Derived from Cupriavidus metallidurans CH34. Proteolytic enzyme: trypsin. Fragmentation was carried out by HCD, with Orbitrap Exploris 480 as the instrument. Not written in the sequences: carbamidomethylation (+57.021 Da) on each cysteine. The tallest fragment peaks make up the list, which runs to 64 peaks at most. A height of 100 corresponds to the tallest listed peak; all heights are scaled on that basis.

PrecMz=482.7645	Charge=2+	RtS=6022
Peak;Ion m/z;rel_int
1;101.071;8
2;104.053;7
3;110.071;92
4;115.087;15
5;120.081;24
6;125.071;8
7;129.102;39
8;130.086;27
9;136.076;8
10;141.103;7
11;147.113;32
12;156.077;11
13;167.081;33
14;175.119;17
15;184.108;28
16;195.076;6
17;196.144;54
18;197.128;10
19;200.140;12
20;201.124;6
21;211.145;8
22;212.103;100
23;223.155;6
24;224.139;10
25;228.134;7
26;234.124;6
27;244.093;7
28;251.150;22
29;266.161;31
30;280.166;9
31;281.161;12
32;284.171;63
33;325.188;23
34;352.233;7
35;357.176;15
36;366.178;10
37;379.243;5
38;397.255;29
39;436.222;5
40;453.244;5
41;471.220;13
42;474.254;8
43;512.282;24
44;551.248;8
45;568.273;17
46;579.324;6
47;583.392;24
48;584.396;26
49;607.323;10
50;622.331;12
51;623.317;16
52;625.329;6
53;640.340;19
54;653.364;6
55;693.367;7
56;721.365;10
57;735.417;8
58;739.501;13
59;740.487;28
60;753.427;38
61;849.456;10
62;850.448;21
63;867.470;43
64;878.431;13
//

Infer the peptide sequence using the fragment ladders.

Precursor at m/z 482.7645 and 2+, hence neutral mass 963.514 Da.

We read the y series from the C-terminus, starting from water plus a proton (19.018):
y1 147.113: +128.095 = K
y2 284.171: +137.058 = H
y3 397.255: +113.084 = L/I
y4 512.282: +115.027 = D
y5 640.340: +128.058 = Q
y6 753.427: +113.087 = L/I
y7 867.470: +114.043 = N
End of the y ladder to MH+: 97.05 = P

From the N-terminus, the b series, with one proton (1.007) as its origin:
b2 212.103: +211.096 = a gap (could be N + P, in either order)
b3 325.188: +113.085 = L/I
b4 453.244: +128.056 = Q
b5 568.273: +115.029 = D
Last b -> MH+ - H2O (whole peptide): 378.24 = a gap, not read here

The peptide in the match is PNLQDLHK, at 963.514 Da by calculation. The masses do not tell L from I, so that choice is not read from the ladders.

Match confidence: 0.99
Explained peaks: 101.071 (immonium Q), 110.071 (immonium H), 129.102 (y1-H2O), 130.086 (y1-NH3), 147.113 (y1), 184.108 (a2), 195.076 (b2-NH3), 200.140 (int(NL-CO)), 212.103 (b2), 223.155 (int(LH-CO)), 228.134 (int(NL)), 244.093 (int(QD)), 251.150 (int(LH)), 266.161 (y2-H2O), 284.171 (y2), 325.188 (b3), 357.176 (int(LQD)), 366.178 (int(DLH)), 379.243 (y3-H2O), 397.255 (y3), 436.222 (b4-NH3), 453.244 (b4), 471.220 (int(NLQD)), 474.254 (p-NH3++), 512.282 (y4), 551.248 (b5-NH3), 568.273 (b5), 622.331 (y5-H2O), 623.317 (y5-NH3), 640.340 (y5), 735.417 (y6-H2O), 753.427 (y6), 849.456 (y7-H2O), 850.448 (y7-NH3), 867.470 (y7)